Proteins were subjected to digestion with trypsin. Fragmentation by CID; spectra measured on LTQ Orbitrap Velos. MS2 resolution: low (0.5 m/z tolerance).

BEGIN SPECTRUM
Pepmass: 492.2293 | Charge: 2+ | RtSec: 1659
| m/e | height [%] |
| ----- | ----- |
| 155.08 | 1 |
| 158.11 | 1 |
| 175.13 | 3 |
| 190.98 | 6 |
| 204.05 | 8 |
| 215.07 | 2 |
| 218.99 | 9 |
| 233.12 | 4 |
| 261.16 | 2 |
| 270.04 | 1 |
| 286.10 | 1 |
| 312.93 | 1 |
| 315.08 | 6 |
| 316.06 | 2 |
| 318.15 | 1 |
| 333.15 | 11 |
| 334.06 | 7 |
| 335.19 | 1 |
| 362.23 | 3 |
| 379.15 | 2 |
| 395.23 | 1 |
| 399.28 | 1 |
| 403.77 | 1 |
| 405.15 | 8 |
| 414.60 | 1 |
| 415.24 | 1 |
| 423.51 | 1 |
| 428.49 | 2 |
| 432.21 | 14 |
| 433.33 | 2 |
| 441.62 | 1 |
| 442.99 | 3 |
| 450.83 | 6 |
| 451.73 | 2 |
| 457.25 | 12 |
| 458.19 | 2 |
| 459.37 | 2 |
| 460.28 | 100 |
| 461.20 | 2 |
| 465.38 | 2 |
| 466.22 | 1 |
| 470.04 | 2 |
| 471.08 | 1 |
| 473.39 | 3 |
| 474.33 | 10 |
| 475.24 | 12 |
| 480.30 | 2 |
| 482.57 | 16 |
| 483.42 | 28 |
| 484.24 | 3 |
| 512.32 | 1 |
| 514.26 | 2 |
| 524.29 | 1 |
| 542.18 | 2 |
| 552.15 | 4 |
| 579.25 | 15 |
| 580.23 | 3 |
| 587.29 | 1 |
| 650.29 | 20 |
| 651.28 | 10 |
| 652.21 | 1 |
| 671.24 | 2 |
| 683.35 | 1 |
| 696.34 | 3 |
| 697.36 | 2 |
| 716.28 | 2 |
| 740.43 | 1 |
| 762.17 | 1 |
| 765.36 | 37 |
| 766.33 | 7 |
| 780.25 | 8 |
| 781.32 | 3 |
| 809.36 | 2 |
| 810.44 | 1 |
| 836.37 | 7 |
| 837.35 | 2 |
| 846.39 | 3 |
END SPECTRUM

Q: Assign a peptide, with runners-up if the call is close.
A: M[Oxidation]ADAFVEGK [almost certain, 99%]

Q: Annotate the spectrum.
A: a2 190.98, y2 204.05, b2 218.99, y3-H2O 315.08, y3 333.15, b3 334.06, b4 405.15, y4 432.21, y4 13C 433.33, precursor-H2O++ 483.42, b5 552.15, y5 579.25, y5 13C 580.23, y6 650.29, b6 651.28, b6 13C 652.21, y7 765.36, y7 13C 766.33, b7 780.25, b7 13C 781.32, a8 809.36, y8 836.37